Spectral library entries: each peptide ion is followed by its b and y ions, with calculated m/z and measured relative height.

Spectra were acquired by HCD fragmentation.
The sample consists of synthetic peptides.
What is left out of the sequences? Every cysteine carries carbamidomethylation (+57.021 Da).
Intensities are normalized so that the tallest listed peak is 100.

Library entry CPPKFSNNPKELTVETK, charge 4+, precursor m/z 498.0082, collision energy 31
147.113	44	y1
238.639	5	y4++
248.160	100	y2
258.091	13	b2
289.163	6	y5++
315.657	4	b5++
355.143	11	b3
377.203	37	y3
416.195	4	b7++
433.877	3	b11+++
473.216	10	b8++
476.271	58	y4
483.238	8	b4
522.800	22	y9++
545.630	4	y14+++
577.319	51	y5
577.981	61	y15+++
579.822	7	y10++
585.790	6	b10++
610.332	56	y16+++
636.843	12	y11++
650.311	24	b11++
680.359	40	y12++
690.403	30	y6
706.853	13	b12++
753.894	51	y13++
757.377	16	b13++
817.941	17	y14++
819.446	36	y7
866.467	13	y15++
945.425	14	b8
1042.477	7	b9
1044.594	7	y9

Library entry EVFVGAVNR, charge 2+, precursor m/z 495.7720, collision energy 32
175.119	7	y1
229.118	20	b2
289.162	3	y2
376.187	6	b3
388.230	6	y3
459.267	7	y4
516.289	100	y5
615.357	36	y6
762.426	41	y7

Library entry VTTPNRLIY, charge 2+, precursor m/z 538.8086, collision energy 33
182.081	30	y1
201.123	18	b2
295.165	4	y2
335.188	2	b6++
388.227	30	y6++
391.730	2	b7++
438.751	5	y7++
669.368	5	b6
678.393	12	y5
775.446	100	y6
782.452	12	b7
876.494	43	y7
895.536	8	b8
977.541	17	y8

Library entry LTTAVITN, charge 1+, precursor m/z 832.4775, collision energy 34
133.061	10	y1
215.139	46	b2
234.108	39	y2
316.187	16	b3
347.193	9	y3
387.224	100	b4
446.261	4	y4
486.292	85	b5
599.376	8	b6
700.424	3	b7

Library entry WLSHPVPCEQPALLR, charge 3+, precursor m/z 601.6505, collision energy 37
175.119	19	y1
285.192	13	y5++
288.203	5	y2
401.287	9	y3
472.324	16	y4
524.262	8	b4
542.284	6	y9++
569.377	100	y5
621.314	6	b5
697.436	15	y6
720.383	22	b6
826.478	11	y7
977.466	5	b8
986.509	9	y8
1083.562	15	y9
1106.509	3	b9
1279.683	5	y11

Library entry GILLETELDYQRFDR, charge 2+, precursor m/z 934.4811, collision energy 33
171.113	11	b2
175.119	100	y1
284.197	76	b3
397.281	9	b4
437.214	19	y3
556.778	26	y8++
671.823	33	y10++
736.344	21	y11++
792.886	8	y12++
849.428	25	y13++
884.437	55	y6
1693.843	19	b14

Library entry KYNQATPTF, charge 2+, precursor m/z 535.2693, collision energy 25
166.086	42	y1
267.134	11	y2
292.166	2	b2
303.156	1	b5++
353.680	4	b6++
364.187	93	y3
402.206	2	b7++
406.208	2	b3
452.730	7	b8++
465.234	12	y4
534.267	4	b4
605.304	14	b5
706.352	100	b6
803.405	3	b7
904.452	43	b8

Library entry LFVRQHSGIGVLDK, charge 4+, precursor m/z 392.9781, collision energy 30
147.113	84	y1
188.116	8	y3++
261.160	15	b2
262.140	95	y2
375.224	100	y3
391.227	19	b6++
434.743	31	b7++
436.918	4	y12+++
463.259	97	y9++
474.292	11	y4
485.940	8	y13+++
516.329	6	b4
519.796	18	b9++
531.314	25	y5
548.307	86	b10++
597.841	4	b11++
644.388	10	b5
654.383	2	b12++
701.419	3	y7
781.447	11	b6
925.510	9	y9
1095.606	3	b10

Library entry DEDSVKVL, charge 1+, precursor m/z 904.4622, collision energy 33
245.077	53	b2
359.265	63	y3
360.104	51	b3
447.136	100	b4
546.204	22	b5
773.368	79	b7

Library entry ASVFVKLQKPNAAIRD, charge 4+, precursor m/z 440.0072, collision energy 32
134.045	5	y1
159.076	19	b2
290.146	5	y2
378.704	24	y7++
403.230	8	y3
418.582	25	y11+++
442.751	18	y8++
451.605	13	y12+++
452.266	6	b13+++
474.267	13	y4
500.628	53	y13+++
506.780	10	y9++
533.651	17	y14+++
545.304	14	y5
562.661	20	y15+++
563.322	52	y10++
627.370	97	y11++
659.347	16	y6
676.904	34	y12++
677.896	8	b13++
745.461	2	b7
750.438	25	y13++
756.400	100	y7
884.495	20	y8
1012.553	11	y9
1125.637	10	y10